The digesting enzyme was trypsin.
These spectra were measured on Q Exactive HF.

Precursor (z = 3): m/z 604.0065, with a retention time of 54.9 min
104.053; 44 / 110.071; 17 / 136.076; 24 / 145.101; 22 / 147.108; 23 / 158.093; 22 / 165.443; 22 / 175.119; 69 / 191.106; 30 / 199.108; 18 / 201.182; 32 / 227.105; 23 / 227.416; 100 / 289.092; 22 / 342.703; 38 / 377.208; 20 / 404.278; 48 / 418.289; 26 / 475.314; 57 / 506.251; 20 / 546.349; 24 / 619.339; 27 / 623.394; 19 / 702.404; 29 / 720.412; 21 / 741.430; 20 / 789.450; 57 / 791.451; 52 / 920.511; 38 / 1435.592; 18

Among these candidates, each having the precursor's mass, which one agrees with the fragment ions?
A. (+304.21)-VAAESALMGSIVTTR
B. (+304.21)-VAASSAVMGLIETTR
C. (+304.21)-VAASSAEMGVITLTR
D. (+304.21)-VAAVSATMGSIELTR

Pick B, (+304.21)-VAASSAVMGLIETTR.

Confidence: confident, 99%
Fragment matches: M immonium = 104.053, y(1)-NH3+ = 158.093, y(1)+ = 175.119, y(3)+ = 377.208, b(1)+ = 404.278, b(2)+ = 475.314, y(4)+ = 506.251, b(3)+ = 546.349, y(5)+ = 619.339, b(5)-H2O+ = 702.404, b(5)+ = 720.412, y(7)+ = 789.450, b(6)+ = 791.451